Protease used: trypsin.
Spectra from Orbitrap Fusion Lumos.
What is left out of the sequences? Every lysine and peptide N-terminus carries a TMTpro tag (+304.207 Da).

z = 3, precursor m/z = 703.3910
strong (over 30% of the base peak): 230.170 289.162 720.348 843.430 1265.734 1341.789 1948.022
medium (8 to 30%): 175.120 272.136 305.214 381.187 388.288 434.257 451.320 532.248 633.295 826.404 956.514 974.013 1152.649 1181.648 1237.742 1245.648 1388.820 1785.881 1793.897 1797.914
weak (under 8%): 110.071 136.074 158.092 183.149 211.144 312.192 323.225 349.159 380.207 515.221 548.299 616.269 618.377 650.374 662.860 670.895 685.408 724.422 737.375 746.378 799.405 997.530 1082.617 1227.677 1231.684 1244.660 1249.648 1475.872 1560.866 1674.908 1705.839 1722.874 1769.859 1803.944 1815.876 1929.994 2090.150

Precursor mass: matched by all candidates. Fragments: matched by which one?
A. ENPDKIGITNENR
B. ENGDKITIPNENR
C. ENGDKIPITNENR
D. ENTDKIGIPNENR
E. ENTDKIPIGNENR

Option C. Matched b and y ions stand at 10 for A, 13 for B, 16 for C, 8 for D and 8 for E.

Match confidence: near certain
Peak assignments: 158.092 = y1-NH3 | 175.120 = y1 | 183.149 = int. IP-CO | 211.144 = int. IP | 272.136 = y2-NH3 | 289.162 = y2 | 305.214 = whole tag | 312.192 = int. PIT | 434.257 = b1 | 515.221 = y4-NH3 | 532.248 = y4 | 548.299 = b2 | 616.269 = y5-NH3 | 633.295 = y5 | 720.348 = b4 | 746.378 = y6 | 826.404 = y7-NH3 | 843.430 = y7 | 956.514 = y8 | 1152.649 = b5 | 1237.742 = a6 | 1265.734 = b6 | 1388.820 = y9 | 1475.872 = b8 | 1560.866 = y11 | 1674.908 = y12